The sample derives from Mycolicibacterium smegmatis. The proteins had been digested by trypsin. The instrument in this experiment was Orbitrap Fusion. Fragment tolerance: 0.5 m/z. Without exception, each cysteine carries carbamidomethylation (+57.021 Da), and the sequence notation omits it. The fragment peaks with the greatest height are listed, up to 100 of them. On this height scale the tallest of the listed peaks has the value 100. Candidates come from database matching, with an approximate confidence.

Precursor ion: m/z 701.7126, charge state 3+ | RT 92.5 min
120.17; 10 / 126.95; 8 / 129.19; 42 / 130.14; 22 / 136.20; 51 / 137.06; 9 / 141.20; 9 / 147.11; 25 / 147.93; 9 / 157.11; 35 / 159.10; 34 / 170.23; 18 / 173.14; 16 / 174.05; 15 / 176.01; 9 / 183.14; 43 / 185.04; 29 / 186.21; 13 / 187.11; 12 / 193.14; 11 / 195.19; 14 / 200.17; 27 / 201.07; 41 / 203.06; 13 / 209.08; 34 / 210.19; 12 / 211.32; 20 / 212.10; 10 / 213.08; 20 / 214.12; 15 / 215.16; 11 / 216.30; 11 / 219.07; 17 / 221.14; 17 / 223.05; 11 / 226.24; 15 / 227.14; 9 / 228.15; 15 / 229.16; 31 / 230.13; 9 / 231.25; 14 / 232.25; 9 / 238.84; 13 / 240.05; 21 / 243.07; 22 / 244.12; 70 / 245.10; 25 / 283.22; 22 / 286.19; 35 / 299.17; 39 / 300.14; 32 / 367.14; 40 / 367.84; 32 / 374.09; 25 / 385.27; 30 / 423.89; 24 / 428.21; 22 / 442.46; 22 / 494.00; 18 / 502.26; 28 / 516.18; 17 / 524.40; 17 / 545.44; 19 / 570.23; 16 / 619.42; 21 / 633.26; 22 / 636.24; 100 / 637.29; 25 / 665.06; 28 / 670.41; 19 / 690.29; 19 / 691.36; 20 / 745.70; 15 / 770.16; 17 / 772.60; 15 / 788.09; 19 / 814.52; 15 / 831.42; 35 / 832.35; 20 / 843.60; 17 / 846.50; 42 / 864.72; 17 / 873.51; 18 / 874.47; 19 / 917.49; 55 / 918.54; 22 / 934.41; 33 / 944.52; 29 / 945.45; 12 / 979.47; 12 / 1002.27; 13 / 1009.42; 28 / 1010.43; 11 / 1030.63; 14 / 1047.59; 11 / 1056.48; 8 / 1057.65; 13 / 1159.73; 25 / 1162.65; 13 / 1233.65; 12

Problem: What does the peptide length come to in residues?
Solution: 20 residues.

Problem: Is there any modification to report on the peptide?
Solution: No, nothing to report.

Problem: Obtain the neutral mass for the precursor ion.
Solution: From (m/z − 1.00728) × 3 we get 2102.116 Da.

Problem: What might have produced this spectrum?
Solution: HGLTLGGPIAIEIGNTEWPK
Probability: 99%

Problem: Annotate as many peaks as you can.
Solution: 636.24 -> b7, 244.12 -> y2, 917.49 -> b10, 846.50 -> b9, 129.19 -> y1-H2O, 367.14 -> b8^2, 831.42 -> y7, 159.10 -> imm(W), 944.52 -> y8, 1159.73 -> b12, 147.11 -> y1, 637.29 -> b7+i, 423.89 -> b9^2, 918.54 -> b10+i, 832.35 -> y7+i, 1030.63 -> b11, 945.45 -> y8+i, 979.47 -> b19^2, 1056.48 -> y9-NH3

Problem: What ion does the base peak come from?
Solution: mz=636.24; ion=b7; description=the first 7 residues (HGLTLGG), charge 1+